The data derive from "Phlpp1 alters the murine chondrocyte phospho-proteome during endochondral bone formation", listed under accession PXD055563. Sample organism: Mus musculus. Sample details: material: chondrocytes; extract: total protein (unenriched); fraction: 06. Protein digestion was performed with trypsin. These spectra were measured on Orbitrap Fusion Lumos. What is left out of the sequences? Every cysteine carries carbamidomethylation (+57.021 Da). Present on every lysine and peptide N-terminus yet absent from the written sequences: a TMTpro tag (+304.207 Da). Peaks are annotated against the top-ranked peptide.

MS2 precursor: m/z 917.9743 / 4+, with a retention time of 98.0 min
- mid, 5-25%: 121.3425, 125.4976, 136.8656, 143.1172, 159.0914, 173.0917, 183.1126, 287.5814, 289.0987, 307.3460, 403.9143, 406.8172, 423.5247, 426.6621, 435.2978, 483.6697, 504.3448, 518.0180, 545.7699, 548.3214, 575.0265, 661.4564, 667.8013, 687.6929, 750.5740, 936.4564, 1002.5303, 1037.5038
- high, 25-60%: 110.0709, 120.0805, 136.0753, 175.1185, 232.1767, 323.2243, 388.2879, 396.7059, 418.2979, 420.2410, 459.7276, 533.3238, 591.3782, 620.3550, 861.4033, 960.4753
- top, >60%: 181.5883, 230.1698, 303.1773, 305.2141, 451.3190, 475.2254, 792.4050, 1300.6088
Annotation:
- 175.1185: y1 +R
- 303.1773: y2 +Q
- 475.2254: y4 +GD
- 861.4033: y8
- 960.4753: y9 +V
- 1300.6088: y12 +PQD
- 1002.5303: y16^2
- 420.2410: b1 +D
- 533.3238: b2 +L
- 620.3550: b3 +S
- 792.4050: b5 +GD
- 936.4564: b7 +SG
- 1037.5038: b8 +T
- 591.3782: internal SAK
- 305.2141: intact tag
Potential peptides:
#1 DLSGDSGTAEDLSLLSAKPQDVGTLDGDQR: very likely
Mods: only the fixed ones; Mass error: +0.2 ppm; Share of listed intensity explained: 44%; Bond coverage: 13 of 29; Protein match: Opioid growth factor receptor (Ogfr, Q99PG2); Species: Mus musculus; Observed mass: 3667.868 Da; Stretches of unproven order: G4-D5, S6-G7, A9-L14, L15-K18, P19-D21, G23-D26, G27-D28